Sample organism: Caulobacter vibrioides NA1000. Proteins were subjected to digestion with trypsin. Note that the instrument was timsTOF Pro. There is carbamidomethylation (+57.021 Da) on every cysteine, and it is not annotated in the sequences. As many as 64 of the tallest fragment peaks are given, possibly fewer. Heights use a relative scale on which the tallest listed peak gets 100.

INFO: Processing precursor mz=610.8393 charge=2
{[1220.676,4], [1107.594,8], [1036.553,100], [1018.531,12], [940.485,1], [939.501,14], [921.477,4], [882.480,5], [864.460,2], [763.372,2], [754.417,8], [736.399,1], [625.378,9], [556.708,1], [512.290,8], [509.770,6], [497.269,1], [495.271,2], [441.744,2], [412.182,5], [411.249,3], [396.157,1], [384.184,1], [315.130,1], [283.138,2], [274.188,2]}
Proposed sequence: LAPGQEITHVR (confidence 0.99)
Elemental formula: C53H89N17O16 | Calculated monoisotopic mass: 1219.6673 Da | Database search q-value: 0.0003 | Specificity: one end was not made by the enzyme
Marked peaks:
mz,ion
274.19,y_2
315.13,int GQE
411.25,y_3
412.18,int PGQE
441.74,y_7²⁺
495.27,y_4-NH3
509.77,y_9-H2O²⁺
512.29,y_4
625.38,y_5
754.42,y_6
882.48,y_7
939.50,y_8
1036.55,y_9
1107.59,y_10
1220.68,p